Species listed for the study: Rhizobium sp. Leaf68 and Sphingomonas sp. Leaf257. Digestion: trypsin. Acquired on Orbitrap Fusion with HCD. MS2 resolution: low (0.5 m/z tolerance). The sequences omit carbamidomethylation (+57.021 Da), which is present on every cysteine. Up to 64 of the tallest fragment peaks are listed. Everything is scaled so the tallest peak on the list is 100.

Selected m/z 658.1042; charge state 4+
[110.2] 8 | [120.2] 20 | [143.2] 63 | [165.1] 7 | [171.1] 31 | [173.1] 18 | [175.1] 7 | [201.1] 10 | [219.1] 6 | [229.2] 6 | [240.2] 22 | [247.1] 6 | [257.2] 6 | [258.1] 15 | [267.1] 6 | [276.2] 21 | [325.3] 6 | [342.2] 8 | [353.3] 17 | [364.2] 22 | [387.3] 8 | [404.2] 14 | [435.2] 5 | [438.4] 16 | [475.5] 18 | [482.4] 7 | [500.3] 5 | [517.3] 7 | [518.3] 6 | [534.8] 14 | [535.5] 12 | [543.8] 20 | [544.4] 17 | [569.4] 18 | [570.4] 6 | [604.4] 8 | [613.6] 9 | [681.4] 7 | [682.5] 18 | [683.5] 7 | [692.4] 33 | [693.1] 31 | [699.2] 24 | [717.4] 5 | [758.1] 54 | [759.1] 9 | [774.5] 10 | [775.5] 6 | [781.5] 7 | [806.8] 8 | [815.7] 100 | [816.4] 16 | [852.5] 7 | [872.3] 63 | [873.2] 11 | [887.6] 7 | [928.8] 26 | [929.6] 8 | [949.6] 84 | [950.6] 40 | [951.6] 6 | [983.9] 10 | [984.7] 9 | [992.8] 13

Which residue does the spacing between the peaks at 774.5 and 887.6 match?
The two peaks differ by 113.1; this matches leucine or isoleucine (L/I), residue mass 113.1.

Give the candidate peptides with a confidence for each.
AVSIFQQLLDMAPEHPAVLSGHIR, probability 99%

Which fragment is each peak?
y15(2+) 815.7 | y9 949.6 | a2 143.2 | y16(2+) 872.3 | y14(2+) 758.1 | y9 isotope 950.6 | y13(2+) 692.4 | b2 171.1 | y17(2+) 928.8 | b3-18 240.2 | y10(2+) 543.8 | F immonium 120.2 | y5 569.4 | y6 682.5 | y9(2+) 475.5 | b4-18 353.3 | y12(3+) 438.4 | b3 258.1 | y18(2+) 992.8 | b7 774.5 | H immonium 110.2 | y8 852.5 | y4 482.4 | b8 887.6 | y7 781.5 | y1 175.1 | b7 isotope 775.5 | y5 isotope 570.4 | b5-18 500.3

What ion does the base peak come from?
That's y15(2+) at m/z 815.7, in other words the last 15 residues (DMAPEHPAVLSGHIR), charge 2+.

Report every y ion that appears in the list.
y1, y4, y5, y6, y7, y8, y9, y10, y12, y13, y14, y15, y16, y17 and y18.